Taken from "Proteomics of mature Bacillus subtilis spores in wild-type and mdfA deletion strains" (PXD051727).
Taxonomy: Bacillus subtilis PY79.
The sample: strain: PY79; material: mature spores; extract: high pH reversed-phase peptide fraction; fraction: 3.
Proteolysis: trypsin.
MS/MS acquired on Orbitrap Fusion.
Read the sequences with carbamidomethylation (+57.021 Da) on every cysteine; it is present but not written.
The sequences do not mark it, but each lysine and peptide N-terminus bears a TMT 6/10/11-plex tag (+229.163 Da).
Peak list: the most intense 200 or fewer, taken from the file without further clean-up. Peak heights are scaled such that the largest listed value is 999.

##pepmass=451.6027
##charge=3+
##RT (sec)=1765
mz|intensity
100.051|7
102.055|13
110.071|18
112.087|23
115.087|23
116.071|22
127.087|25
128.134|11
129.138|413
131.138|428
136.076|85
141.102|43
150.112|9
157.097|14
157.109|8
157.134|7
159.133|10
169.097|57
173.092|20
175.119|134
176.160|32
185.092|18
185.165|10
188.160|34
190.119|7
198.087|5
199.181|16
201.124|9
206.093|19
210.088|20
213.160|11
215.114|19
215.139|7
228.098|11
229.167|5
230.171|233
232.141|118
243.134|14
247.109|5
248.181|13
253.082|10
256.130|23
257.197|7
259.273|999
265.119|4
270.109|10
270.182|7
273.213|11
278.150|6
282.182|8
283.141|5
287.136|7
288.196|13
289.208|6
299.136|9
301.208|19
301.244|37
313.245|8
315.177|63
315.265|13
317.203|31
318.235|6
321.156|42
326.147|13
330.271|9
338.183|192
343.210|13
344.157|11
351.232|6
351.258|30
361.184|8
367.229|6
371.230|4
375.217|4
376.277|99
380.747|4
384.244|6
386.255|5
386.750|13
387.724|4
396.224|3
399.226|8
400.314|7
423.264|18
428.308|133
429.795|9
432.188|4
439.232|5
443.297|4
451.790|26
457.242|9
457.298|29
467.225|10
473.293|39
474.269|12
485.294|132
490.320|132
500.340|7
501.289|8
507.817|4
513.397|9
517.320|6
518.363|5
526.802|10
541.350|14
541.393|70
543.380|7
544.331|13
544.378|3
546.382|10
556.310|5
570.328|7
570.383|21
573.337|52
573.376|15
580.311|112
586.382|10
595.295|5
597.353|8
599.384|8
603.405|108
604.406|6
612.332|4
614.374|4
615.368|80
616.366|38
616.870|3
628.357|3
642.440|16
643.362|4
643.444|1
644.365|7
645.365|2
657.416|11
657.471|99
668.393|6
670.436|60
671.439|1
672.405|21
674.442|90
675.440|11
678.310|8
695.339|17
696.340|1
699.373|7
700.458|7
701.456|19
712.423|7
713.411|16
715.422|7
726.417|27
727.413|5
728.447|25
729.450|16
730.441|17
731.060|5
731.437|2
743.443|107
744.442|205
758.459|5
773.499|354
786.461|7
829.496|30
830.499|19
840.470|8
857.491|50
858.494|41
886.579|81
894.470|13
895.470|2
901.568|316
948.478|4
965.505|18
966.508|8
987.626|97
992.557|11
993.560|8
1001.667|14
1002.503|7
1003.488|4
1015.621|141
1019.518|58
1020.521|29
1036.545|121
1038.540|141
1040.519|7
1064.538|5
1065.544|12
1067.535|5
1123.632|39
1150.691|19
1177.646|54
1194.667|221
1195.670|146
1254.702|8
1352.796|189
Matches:
- AKDLEYR: 0.99
Mods: only the fixed ones; Formula: C55[13C]8H103N13[15N]2O17; Precursor error: -0.2 ppm; Cleavages seen: 6 of 6; Protein: Uncharacterized acyl--CoA ligase YtcI (ytcI, C0SPB0); Location: 103-109; Protein's organism: Bacillus subtilis; Observed mass: 1351.786 Da; Order not fixed by the main ion series: none
Labelled peaks:
102.055 immonium E
112.087 immonium R-NH3
128.134 tag reporter
129.138 tag reporter
131.138 tag reporter
136.076 immonium Y
157.109 y1-H2O+
175.119 y1+
230.171 cleaved tag
273.213 a1+
301.208 b1+
321.156 y2-NH3+
338.183 y2+
467.225 y3+
526.802 y6++
580.311 y4+
678.310 y5-NH3+
695.339 y5+
696.340 y5+ iso1
773.499 b3+
886.579 b4+
987.626 a5+
1015.621 b5+
1352.796 precursor+